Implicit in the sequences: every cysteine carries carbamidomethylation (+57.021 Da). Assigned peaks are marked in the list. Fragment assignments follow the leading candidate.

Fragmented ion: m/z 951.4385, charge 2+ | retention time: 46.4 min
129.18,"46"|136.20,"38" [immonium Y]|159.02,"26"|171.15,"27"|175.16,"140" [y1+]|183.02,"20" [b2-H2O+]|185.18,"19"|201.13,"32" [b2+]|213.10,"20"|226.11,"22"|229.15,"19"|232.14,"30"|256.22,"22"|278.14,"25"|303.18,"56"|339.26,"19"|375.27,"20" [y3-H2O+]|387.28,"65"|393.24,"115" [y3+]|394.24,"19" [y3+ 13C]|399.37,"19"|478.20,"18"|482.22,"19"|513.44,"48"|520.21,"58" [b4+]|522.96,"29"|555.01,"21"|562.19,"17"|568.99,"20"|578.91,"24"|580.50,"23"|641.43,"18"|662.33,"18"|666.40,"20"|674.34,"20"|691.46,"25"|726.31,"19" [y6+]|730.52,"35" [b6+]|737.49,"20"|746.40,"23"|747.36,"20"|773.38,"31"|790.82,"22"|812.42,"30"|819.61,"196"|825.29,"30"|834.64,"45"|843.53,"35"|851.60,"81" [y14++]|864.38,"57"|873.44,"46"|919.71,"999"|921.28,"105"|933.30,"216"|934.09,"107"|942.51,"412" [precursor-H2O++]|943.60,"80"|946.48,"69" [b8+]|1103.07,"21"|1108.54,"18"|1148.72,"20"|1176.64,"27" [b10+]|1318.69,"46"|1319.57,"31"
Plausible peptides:
1. AEYRPITDTEAM[+15.9949]DAFR: 99%
Calculated monoisotopic mass: 1900.8625 Da | Precursor error: -0.0 ppm | Explained intensity: 27% | Protein: Tryptophan synthase beta chain (trpB, I7G1G4) | Protein positions: 344-359 | Species: Mycolicibacterium smegmatis | Observed mass: 1900.862 Da

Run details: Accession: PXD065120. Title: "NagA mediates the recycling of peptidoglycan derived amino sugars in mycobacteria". Derived from Mycolicibacterium smegmatis. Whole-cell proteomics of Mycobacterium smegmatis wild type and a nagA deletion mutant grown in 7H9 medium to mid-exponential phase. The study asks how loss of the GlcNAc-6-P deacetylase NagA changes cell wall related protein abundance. The protease here was trypsin. The instrument was Orbitrap Fusion. Low-resolution MS/MS; allow 0.5 m/z on fragment masses.